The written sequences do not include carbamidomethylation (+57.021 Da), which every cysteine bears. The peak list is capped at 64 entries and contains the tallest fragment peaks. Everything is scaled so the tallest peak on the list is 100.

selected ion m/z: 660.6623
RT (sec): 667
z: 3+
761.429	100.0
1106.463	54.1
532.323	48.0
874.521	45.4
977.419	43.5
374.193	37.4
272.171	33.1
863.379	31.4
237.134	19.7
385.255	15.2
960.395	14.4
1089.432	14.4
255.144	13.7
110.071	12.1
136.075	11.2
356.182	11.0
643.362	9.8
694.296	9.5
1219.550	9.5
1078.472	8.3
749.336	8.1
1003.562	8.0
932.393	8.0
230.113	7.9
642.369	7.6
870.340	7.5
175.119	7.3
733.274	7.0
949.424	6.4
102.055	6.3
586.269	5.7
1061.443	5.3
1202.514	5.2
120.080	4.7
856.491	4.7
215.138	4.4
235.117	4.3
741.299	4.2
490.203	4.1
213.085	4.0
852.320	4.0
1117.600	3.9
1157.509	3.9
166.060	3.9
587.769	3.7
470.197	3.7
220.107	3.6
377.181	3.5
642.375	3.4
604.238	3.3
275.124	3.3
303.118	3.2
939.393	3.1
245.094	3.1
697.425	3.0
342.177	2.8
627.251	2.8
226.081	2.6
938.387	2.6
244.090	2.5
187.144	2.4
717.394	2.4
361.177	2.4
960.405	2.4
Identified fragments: y6 = 761.429, b9 = 1106.463, y4 = 532.323, b8 = 977.419, b3 = 374.193, y2 = 272.171, b7 = 863.379, b2 = 237.134, y3 = 385.255, b8-NH3 = 960.395, b9-NH3 = 1089.432, y2-NH3 = 255.144, immonium H = 110.071, immonium Y = 136.075, b3-H2O = 356.182, b10 = 1219.550, a9 = 1078.472, b6 = 749.336, y8 = 1003.562, int(TQ) = 230.113, y1 = 175.119, int(PDYNNE) = 733.274, a8 = 949.424, immonium E = 102.055, b5 = 586.269, b10-NH3 = 1202.514, immonium F = 120.080, int(LT) = 215.138, int(HP) = 235.117, int(PD) = 213.085, y9 = 1117.600, int(TQF) = 377.181, int(PDYNN) = 604.238, int(HH) = 275.124, int(NE-H2O) = 226.081, int(NE) = 244.090, int(LT-CO) = 187.144
Likeliest peptide: VHHPDYNNELTQFLPR (99%)
Formula: C89H130N26O26
Theoretical neutral mass: 1978.9650 Da
Precursor mass error: +0.1 ppm
Share of listed intensity explained: 78%
Cleavages seen: 12 of 15
Order not shown by the fragments: V1-H2, P4-D5, T11-Q12

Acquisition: The protease used was trypsin. Which instrument? Orbitrap Fusion Lumos.